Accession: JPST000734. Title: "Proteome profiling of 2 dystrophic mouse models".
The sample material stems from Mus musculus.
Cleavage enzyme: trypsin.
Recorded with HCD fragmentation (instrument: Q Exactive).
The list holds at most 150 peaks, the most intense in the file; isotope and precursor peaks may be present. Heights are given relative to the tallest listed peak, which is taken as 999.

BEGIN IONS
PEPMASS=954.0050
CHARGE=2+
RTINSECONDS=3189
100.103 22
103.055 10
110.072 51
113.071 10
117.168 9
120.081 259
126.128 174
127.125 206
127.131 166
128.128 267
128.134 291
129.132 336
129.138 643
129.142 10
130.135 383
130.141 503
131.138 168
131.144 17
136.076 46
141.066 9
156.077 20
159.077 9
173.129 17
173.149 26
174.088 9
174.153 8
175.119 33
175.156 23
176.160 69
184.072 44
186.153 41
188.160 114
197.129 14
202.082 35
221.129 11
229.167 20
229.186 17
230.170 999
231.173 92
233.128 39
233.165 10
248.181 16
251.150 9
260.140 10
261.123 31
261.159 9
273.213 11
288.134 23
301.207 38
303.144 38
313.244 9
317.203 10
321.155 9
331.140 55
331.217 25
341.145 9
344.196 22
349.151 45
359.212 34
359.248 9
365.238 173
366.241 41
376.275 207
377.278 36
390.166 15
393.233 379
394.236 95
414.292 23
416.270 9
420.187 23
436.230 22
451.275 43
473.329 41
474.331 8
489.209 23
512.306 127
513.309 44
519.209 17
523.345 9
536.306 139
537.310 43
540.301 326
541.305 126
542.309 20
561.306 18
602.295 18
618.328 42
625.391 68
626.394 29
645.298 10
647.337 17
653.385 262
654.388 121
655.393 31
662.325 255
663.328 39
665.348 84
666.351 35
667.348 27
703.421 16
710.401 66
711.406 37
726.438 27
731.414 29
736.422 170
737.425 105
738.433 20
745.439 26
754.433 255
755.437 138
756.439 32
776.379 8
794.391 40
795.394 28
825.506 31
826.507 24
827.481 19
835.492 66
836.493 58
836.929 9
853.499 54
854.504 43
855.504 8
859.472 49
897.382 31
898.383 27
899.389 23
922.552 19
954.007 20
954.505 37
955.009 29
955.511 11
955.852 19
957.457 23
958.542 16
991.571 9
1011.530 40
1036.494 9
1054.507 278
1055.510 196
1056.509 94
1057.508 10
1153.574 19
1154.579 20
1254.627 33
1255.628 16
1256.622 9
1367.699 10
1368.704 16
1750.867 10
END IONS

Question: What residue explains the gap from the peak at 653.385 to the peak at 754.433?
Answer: Gap 101.048: threonine (T), residue mass 101.048.

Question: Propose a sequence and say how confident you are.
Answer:
* [TMT6plex]-YFLTVPYEEC[Carbamidomethyl]K[TMT6plex] (confidence 99%)

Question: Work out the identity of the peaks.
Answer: y1 at 376.275, y2 at 536.306, y3 at 665.348, y4 at 794.391, y5 at 957.457, y6 at 1054.507, y7 at 1153.574, y8 at 1254.627, y9 at 1367.699, b1 at 393.233, b2 at 540.301, b3 at 653.385, b4 at 754.433, b5 at 853.499, y1-NH3 at 359.248, y3-H2O at 647.337, y4-H2O at 776.379, y6-H2O at 1036.494, b4-H2O at 736.422, b5-H2O at 835.492, a1 at 365.238, a2 at 512.306, a3 at 625.391, a4 at 726.438, a5 at 825.506, precursor^2+ at 954.007, internal VP at 197.129, internal PY-CO at 233.128, internal FL-CO at 233.165, internal PY at 261.123, internal FL at 261.159, internal PYE at 390.166, internal PYEE at 519.209, immonium F at 120.081, immonium Y at 136.076, whole tag at 230.170, reporter at 126.128, reporter at 127.125, reporter at 127.131, reporter at 128.128, reporter at 128.134, reporter at 129.132, reporter at 129.138, reporter at 129.142, reporter at 130.135, reporter at 130.141, reporter at 131.138, reporter at 131.144, whole tag isotope at 231.173, a1 isotope at 366.241, y1 isotope at 377.278, b1 isotope at 394.236, a2 isotope at 513.309, y2 isotope at 537.310, b2 isotope at 541.305, b2 2nd isotope at 542.309, a3 isotope at 626.394, b3 isotope at 654.388, b3 2nd isotope at 655.393, y3 isotope at 666.351, y3 2nd isotope at 667.348, b4-H2O isotope at 737.425, b4-H2O 2nd isotope at 738.433, b4 isotope at 755.437, b4 2nd isotope at 756.439, y4 isotope at 795.394, a5 isotope at 826.507, b5-H2O isotope at 836.493, b5 isotope at 854.504, b5 2nd isotope at 855.504, precursor^2+ isotope at 954.505, precursor^2+ 2nd isotope at 955.009, precursor^2+ 3rd isotope at 955.511, y6 isotope at 1055.510, y6 2nd isotope at 1056.509, y6 3rd isotope at 1057.508, y7 isotope at 1154.579, y8 isotope at 1255.628, y8 2nd isotope at 1256.622, y9 isotope at 1368.704